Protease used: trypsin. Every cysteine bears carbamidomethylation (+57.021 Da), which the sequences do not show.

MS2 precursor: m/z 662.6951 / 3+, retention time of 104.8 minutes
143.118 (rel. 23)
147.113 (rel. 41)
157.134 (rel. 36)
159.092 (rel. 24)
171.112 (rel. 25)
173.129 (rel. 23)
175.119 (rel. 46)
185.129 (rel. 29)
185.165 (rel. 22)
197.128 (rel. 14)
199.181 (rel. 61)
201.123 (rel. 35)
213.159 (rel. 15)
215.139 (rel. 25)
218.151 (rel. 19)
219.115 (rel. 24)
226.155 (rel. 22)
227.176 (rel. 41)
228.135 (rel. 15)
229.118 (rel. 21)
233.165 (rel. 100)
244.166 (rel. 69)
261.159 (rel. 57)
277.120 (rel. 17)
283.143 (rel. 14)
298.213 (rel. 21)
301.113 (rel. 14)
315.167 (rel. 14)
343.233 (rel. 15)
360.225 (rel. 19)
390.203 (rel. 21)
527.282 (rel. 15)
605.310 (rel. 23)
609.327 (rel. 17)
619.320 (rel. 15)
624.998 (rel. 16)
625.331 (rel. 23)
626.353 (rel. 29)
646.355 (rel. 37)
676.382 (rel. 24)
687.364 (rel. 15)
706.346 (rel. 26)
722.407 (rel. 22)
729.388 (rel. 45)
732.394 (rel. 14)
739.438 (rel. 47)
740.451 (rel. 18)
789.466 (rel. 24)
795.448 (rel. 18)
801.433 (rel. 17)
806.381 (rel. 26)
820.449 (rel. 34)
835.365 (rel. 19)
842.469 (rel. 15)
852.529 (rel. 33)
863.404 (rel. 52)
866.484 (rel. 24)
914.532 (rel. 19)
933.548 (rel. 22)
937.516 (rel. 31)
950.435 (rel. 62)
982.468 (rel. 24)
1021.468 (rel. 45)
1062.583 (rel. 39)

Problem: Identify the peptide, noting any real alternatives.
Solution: LIANDIVIIASGCSAQAAAK, probability 0.98

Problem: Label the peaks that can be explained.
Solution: y_1 at 147.113, y_2 at 218.151, y_4 at 360.225, y_7 at 646.355, y_8 at 806.381, y_9 at 863.404, y_10 at 950.435, y_11 at 1021.468, y_19+++ at 624.998, b_2 at 227.176, b_3 at 298.213, b_5 at 527.282, b_7 at 739.438, b_8 at 852.529, y_2-NH3 at 201.123, y_7-NH3++ at 315.167, b_7-NH3 at 722.407, a_2 at 199.181, internal AND at 301.113, y_19+++ isotope at 625.331